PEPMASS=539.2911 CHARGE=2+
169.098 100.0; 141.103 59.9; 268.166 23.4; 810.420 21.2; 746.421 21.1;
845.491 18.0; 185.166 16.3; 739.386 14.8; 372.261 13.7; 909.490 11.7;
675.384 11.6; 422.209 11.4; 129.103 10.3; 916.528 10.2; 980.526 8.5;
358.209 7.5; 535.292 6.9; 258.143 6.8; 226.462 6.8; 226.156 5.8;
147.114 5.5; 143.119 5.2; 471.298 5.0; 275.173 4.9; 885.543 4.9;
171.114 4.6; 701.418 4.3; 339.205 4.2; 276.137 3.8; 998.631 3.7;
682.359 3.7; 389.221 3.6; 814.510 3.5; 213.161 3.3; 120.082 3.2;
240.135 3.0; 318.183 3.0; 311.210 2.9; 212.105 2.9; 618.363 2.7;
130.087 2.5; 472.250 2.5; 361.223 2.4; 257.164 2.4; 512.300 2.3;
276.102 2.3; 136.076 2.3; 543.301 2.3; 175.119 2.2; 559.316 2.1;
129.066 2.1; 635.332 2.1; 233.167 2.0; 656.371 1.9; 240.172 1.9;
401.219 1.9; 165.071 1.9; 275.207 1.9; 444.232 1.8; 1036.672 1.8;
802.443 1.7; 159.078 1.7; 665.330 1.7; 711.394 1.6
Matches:
  PAVAGFLM(+15.99)QK 0.99
PTMs: oxidation on M8
Elemental formula: C49H80N12O13S
Calculated mass: 1076.5689 Da
Explained intensity: 80%
Backbone bonds with an ion: 9 of 9
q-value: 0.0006
Measured neutral mass: 1076.568 Da
Fragment ions: y1 +K at 147.114, y2 +Q at 275.173, y3 +M(+15.99) at 422.209, y4 +L at 535.292, y5 +F at 682.359, y6 +G at 739.386, y7 +A at 810.420, y8 +V at 909.490, y9 +A at 980.526, b2 +PA at 169.098, b3 +V at 268.166, b4 +A at 339.205, b6 +GF at 543.301, b7 +L at 656.371, y1-H2O at 129.103, y1-NH3 at 130.087, y2-H2O at 257.164, y2-NH3 at 258.143, y3-CH4SO at 358.209, y4-CH4SO at 471.298, y5-CH4SO at 618.363, y5-NH3 at 665.330, y6-CH4SO at 675.384, y7-CH4SO at 746.421, y8-CH4SO at 845.491, y9-CH4SO at 916.528, a2 at 141.103, a3 at 240.172, a4 at 311.210, AG internal at 129.066, AV-CO internal at 143.119, AV internal at 171.114, M(+15.99)Q internal at 276.102, AGF internal at 276.137, GFL internal at 318.183, AGFL internal at 389.221, F immonium at 120.082

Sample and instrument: Digestion enzyme: trypsin. Spectra were acquired by HCD fragmentation.